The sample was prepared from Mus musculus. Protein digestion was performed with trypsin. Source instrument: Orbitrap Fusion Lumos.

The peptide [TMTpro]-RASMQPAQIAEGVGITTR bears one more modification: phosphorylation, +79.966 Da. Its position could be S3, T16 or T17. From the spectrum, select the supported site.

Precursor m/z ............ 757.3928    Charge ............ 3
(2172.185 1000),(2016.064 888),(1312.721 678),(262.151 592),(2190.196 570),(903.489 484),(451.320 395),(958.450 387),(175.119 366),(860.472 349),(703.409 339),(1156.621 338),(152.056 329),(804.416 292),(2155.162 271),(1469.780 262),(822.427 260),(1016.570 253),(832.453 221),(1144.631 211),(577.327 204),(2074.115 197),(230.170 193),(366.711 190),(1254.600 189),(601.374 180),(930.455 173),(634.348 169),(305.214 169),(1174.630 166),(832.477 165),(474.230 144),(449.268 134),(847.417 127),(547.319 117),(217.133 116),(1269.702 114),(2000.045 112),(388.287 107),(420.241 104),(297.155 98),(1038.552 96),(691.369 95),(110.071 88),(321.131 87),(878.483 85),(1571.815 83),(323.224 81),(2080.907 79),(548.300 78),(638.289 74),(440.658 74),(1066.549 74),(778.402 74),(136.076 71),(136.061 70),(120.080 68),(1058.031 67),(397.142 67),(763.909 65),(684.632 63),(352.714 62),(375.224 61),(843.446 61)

The ions y9 at 903.489, b5 at 958.450 and y13 at 1312.721 fit S3 and not T16. The assignment to S3 agrees with y9 at 903.489, b5 at 958.450 and y13 at 1312.721, while the assignment to T17 does not. The modification is assigned to S3: [TMTpro]-RAS[Phospho]MQPAQIAEGVGITTR.

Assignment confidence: 0.99
Peak annotations:
ion	m/z
y1	175.119
y5	547.319
y7	703.409
y8	832.453
y9	903.489
y10	1016.570
y11	1144.631
y13	1312.721
y15	1571.815
b5	958.450
b8	1254.600
b3-98	601.374
b4-98^2	366.711
b5-98	860.472
b8-98	1156.621
b9-98	1269.702
b11-98	1469.780
b12-98^2	763.909
a5	930.455
int QPA	297.155
tag ion	305.214